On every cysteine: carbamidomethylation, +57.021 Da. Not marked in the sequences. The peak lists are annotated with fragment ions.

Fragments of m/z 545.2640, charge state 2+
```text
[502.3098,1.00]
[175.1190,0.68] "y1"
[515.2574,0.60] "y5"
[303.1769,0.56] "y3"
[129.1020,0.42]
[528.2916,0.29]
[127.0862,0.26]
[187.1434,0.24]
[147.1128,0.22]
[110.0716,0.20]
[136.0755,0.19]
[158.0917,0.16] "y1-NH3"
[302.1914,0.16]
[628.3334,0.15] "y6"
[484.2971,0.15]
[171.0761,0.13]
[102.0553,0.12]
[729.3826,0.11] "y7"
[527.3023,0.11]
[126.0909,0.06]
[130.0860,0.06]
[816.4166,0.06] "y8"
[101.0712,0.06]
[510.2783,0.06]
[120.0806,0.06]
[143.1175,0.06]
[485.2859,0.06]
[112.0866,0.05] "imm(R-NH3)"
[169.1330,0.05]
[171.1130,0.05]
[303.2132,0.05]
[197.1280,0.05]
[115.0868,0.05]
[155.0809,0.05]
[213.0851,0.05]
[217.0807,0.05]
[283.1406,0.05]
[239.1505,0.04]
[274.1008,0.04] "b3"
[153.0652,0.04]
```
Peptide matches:
1) GDTSTIPDAGR (prob. 99%)
Chemical formula: C43H72N14O19
Intensity explained: 35%
Backbone bonds with an ion: 6 of 10
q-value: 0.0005
Protein: SET domain-containing protein (PHATRDRAFT_42606, B7FNW8)
Residues: 299-309
Protein's organism: Phaeodactylum tricornutum
Order not fixed by the main ion series: G1-T3, P7-D8, A9-G10

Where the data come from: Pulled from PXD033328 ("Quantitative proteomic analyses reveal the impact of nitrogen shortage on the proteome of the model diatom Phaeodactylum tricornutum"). The sample was taken from Phaeodactylum tricornutum. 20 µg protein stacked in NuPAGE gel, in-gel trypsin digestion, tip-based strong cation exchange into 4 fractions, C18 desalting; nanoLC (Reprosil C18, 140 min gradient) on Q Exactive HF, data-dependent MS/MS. Sample details: strain: Pt1 CCMP2561; material: cells; time: 7 days. Enzyme used for proteolysis: trypsin. Spectra were recorded on Q Exactive HF using HCD fragmentation.